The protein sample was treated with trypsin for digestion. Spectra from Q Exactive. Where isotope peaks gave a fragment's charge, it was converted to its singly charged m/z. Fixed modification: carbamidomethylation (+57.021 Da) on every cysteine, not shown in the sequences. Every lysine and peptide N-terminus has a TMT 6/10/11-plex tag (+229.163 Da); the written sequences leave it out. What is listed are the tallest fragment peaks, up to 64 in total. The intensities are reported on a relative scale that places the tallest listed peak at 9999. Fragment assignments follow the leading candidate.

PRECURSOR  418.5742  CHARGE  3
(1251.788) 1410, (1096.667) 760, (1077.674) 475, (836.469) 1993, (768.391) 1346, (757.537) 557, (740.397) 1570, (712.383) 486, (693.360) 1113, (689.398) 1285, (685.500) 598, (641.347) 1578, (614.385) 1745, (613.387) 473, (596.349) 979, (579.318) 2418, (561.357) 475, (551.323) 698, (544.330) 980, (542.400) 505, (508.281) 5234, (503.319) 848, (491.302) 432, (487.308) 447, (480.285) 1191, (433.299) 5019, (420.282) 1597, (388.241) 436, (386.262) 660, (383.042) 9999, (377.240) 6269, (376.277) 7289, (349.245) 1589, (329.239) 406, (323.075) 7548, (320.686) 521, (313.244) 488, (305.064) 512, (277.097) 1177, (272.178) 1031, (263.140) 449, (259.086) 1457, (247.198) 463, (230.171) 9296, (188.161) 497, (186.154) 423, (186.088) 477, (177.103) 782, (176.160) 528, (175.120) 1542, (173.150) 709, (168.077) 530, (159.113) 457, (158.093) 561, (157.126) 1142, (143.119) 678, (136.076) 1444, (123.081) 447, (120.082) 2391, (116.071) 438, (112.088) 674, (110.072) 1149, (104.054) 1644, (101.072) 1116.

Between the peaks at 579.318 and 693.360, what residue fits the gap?
The residue mass of asparagine (N) is 114.043, which matches the gap of 114.042.

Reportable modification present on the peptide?
No reportable modification.

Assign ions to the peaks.
- 101.07: imm Q
- 104.05: imm M
- 120.08: imm F
- 230.17: intact tag
- 349.25: a1
- 376.28: y1
- 377.24: b1
- 433.30: y2
- 480.29: a2
- 508.28: b2
- 544.33: y3-17
- 551.32: a3
- 561.36: y3
- 579.32: b3
- 693.36: b4

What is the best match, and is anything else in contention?
FMANQGK
Reliability: near certain, 99%

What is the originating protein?
DUF2059 domain-containing protein (H16_A0790, Q0KDI4), residues 147 to 153.

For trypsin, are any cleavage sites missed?
The peptide contains none.